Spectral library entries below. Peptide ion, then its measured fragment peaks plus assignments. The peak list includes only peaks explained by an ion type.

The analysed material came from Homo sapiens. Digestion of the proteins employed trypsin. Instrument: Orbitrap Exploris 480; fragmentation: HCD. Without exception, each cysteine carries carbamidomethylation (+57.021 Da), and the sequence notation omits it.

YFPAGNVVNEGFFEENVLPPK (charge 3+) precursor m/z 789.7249
120.081 : 428 (F immonium)
136.076 : 123 (Y immonium)
147.113 : 48 (y1)
244.093 : 57 (internal NE)
244.166 : 186 (y2)
277.118 : 58 (internal FE)
283.144 : 209 (a2)
310.213 : 60 (internal VLP)
311.139 : 81 (b2)
340.161 : 62 (internal PAGN)
341.218 : 999 (y3)
439.230 : 61 (internal PAGNV)
454.302 : 76 (y4)
650.292 : 47 (b6)
749.360 : 65 (b7)
796.457 : 98 (y7)
925.497 : 99 (y8)
1029.019 : 48 (y19^2+)
1072.567 : 158 (y9)
1148.536 : 49 (b11)
Match probability: 99%

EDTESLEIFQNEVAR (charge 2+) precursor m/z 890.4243
120.081 : 163 (F immonium)
175.119 : 129 (y1)
245.076 : 102 (b2)
246.156 : 162 (y2)
328.114 : 100 (b3-H2O)
346.125 : 145 (b3)
457.156 : 183 (b4-H2O)
588.310 : 183 (y5)
716.368 : 284 (y6)
786.314 : 160 (b7-H2O)
863.437 : 999 (y7)
976.521 : 766 (y8)
1088.537 : 95 (y9-NH3)
1105.563 : 802 (y9)
Match probability: 99%